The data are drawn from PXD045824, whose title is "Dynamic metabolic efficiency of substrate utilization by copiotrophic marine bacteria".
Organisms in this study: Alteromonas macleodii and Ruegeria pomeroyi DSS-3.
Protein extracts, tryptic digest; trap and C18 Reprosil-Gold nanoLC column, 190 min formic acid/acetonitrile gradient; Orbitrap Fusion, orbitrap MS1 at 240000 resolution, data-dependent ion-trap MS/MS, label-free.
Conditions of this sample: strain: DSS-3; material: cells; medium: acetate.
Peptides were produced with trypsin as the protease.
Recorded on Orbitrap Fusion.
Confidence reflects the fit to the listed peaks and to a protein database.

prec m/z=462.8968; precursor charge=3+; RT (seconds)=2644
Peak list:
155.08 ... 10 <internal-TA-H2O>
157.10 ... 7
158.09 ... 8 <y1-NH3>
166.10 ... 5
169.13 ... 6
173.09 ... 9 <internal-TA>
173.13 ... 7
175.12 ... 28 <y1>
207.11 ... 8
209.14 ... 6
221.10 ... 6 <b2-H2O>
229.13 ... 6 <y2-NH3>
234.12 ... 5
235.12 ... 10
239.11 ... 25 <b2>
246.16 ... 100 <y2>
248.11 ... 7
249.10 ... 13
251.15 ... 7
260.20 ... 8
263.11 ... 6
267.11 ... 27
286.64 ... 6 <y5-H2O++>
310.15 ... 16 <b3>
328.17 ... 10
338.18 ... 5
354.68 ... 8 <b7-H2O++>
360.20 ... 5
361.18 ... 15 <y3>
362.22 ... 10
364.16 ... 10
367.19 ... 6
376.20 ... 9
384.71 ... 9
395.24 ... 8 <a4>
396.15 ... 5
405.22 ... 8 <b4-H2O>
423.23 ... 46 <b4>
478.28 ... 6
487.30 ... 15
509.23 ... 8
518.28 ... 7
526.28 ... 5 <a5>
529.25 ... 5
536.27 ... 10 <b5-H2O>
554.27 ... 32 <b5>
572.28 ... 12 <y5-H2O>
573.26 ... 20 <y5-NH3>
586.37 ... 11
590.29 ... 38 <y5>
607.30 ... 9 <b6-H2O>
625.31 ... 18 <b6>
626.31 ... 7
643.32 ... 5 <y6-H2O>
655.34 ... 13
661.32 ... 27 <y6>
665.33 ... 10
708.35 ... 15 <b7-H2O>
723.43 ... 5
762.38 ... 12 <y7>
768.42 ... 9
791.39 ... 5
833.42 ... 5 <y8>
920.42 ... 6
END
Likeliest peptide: HTALMATAQTDAR 99%
Modifications: none
Precursor error: -2.6 ppm
Matched intensity: 63%
Bonds covered: 10 of 12
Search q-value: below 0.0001
Protein match: ATP-dependent DNA helicase RecG (recG, Q5LST5)
Protein positions: 648-660
Organism: Ruegeria pomeroyi
Observed mass: 1385.669 Da
Further peaks fit a co-eluting peptide: TVHVALGAR, charge 2, m/z 462.27; its peaks: b3 338.18, y5 487.30, y6 586.37, y7 723.43